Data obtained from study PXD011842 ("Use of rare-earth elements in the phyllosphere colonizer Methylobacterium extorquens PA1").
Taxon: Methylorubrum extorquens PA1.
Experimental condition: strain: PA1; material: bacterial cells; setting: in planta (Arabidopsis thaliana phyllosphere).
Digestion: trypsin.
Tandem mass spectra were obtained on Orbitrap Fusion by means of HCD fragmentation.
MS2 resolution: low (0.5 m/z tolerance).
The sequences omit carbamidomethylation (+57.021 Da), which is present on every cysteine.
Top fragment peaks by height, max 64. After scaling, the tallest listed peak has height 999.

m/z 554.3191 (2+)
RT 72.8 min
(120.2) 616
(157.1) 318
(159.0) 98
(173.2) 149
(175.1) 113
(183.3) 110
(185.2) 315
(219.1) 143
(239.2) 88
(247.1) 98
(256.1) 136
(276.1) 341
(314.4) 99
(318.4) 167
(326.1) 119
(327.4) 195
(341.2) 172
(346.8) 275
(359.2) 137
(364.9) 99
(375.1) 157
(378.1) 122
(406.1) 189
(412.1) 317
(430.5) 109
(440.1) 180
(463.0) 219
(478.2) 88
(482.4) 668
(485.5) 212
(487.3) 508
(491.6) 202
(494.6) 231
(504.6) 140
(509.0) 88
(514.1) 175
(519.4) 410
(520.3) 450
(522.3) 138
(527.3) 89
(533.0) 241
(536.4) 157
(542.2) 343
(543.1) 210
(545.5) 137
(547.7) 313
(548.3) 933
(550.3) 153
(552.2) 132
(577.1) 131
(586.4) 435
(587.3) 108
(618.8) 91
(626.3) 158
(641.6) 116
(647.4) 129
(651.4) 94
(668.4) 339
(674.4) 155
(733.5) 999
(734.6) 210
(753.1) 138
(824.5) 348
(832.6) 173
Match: AGFVFVGALAR
Conf.: 99%
Modified residues: none; Calculated mass: 1106.6237 Da; Precursor error: -0.0 ppm; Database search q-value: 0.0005; From protein: Glycosyl transferase family 2 (Mchl_0791, B7L0I7); Protein's organism: Methylorubrum extorquens
Peak assignments: y1 +R = 175.1 | y3 +LA = 359.2 | y5 +GA = 487.3 | y6 +V = 586.4 | y7 +F = 733.5 | y8 +V = 832.6 | b3 +AGF = 276.1 | b4 +V = 375.1 | b5 +F = 522.3 | y1-H2O = 157.1 | y3-H2O = 341.2 | y4-H2O = 412.1 | p-H2O++ = 545.5 | imm(F) = 120.2 | y6 13C = 587.3 | y7 13C = 734.6